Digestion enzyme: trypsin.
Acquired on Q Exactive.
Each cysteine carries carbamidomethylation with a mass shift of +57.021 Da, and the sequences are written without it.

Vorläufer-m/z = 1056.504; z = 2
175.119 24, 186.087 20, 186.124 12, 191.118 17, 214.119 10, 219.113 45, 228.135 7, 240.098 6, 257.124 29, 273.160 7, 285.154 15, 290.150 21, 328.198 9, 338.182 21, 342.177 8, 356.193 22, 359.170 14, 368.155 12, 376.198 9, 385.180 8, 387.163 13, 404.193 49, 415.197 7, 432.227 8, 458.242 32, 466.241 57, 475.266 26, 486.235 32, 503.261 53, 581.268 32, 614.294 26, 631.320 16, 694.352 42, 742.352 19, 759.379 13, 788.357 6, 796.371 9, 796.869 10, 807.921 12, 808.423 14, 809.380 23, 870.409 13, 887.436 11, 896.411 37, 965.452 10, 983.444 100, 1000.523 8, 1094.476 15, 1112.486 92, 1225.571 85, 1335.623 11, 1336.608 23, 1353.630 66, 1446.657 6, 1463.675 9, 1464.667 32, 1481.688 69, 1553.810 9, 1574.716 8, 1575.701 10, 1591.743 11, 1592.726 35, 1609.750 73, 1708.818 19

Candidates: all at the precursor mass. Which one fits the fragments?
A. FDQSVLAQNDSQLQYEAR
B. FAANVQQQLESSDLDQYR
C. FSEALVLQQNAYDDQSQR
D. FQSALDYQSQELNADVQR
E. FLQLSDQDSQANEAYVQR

B

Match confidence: 0.99
Fragment matches: y8 at 983.444, y9 at 1112.486, y10 at 1225.571, y13 at 1609.750, y12 at 1481.688, y11 at 1353.630, y3 at 466.241, b5 at 503.261, b4 at 404.193, b2 at 219.113, y5 at 694.352, y7 at 896.411, y13-NH3 at 1592.726, y4 at 581.268, y12-NH3 at 1464.667, b5-NH3 at 486.235, int QQ at 257.124, b6-NH3 at 614.294, a5 at 475.266, y1 at 175.119, y11-NH3 at 1336.608, y6 at 809.380, int VQQ at 356.193, b3 at 290.150, y2 at 338.182, int AN at 186.087, y14 at 1708.818, b7-NH3 at 742.352, a2 at 191.118, b6 at 631.320, int ANV at 285.154, y9-H2O at 1094.476, b8-NH3 at 870.409, b7 at 759.379, b4-NH3 at 387.163, int NV-CO at 186.124, y11-H2O at 1335.623, y13-H2O at 1591.743, b8 at 887.436, int NV at 214.119, y13-NH3++ at 796.869, y12-H2O at 1463.675, a4 at 376.198, y13-H2O++ at 796.371, int QQQ at 385.180, b9 at 1000.523, int NVQ at 342.177, int VQ at 228.135